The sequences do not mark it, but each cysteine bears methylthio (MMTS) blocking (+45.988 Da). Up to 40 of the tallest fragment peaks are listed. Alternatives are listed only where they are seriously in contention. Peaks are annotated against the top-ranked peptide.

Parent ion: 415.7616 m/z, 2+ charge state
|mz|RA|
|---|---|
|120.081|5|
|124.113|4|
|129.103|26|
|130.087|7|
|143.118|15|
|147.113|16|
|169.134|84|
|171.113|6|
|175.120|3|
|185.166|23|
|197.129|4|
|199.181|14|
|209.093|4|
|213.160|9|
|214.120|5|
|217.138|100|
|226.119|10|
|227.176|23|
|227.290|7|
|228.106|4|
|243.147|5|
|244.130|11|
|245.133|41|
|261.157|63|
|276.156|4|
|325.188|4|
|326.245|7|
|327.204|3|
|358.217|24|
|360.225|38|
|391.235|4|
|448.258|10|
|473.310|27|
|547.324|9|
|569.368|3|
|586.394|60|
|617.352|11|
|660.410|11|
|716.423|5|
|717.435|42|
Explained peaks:
y1 +K 147.113
y2 +N 261.157
y3 +V 360.225
y4 +L 473.310
y5 +L 586.394
y6 +M 717.435
b2 +IM 245.133
b3 +L 358.217
y1-H2O 129.103
y1-NH3 130.087
y2-H2O 243.147
y2-NH3 244.130
y5-NH3 569.368
a2 217.138
int LV-CO 185.166
int LL-CO 199.181
int LV 213.160
int VN 214.120
int LL 227.176
int LLV 326.245
int LVN 327.204
Leading candidate: IMLLVNK (99%)
PTMs: none; Formula: C38H71N9O9S; Bond coverage: 6 of 6; Observed mass: 829.509 Da; Residues whose order the peaks leave open: none

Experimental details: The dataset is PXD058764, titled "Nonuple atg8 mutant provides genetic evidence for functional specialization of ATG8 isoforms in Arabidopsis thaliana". The sample derives from Arabidopsis thaliana. Sample details: strain: Col-0; material: seedlings, 7-day-old; extract: streptavidin pull-down of biotinylated proteins, on-bead trypsin digest. For digestion, trypsin was used. MS/MS on Orbitrap Exploris 480, fragmentation by HCD.